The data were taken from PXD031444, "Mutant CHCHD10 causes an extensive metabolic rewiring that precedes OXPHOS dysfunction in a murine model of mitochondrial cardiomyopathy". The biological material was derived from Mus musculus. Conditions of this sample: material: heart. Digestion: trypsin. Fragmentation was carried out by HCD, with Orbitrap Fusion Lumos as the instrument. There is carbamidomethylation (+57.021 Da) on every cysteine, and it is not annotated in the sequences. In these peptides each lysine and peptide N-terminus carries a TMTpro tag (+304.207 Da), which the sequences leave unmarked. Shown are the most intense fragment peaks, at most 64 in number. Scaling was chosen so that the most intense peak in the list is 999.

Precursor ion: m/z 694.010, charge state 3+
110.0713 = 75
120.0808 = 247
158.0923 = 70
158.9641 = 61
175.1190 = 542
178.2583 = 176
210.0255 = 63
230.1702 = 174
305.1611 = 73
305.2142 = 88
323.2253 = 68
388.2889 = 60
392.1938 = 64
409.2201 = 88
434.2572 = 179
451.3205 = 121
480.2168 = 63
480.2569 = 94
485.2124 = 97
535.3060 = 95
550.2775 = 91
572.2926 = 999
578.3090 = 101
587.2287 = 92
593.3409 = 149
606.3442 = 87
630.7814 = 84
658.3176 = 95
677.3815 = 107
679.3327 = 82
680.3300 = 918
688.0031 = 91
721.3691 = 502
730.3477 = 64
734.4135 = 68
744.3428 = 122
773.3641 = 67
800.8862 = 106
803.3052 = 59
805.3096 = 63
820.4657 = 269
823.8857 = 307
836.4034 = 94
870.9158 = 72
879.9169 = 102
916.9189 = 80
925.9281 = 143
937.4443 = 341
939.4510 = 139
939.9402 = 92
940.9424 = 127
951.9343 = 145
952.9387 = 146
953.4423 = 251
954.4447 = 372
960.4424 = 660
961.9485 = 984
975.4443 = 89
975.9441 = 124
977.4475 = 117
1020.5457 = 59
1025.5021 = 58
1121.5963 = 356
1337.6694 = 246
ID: ETADTDTAEQVIASFR, carrying a sodium ion in place of a proton (+21.982 Da) at an undetermined site
Certainty: probable, 90%
Source protein: Alpha-actinin-2 (Actn2, Q9JI91) | Protein's organism: Mus musculus | Precursor neutral mass: 2079.008 Da
Marked peaks:
175.1190: y1
409.2201: y3
480.2569: y4
593.3409: y5
820.4657: y7
1020.5457: y9
1121.5963: y10
680.3300: y12++
773.3641: y14++
823.8857: y15++
434.2572: b1
535.3060: b2
606.3442: b3
721.3691: b4
158.0923: y1-NH3
305.1611: y2-NH3
392.1938: y3-NH3
688.0031: precursor-H2O+++
120.0808: immonium F
305.2142: cleaved tag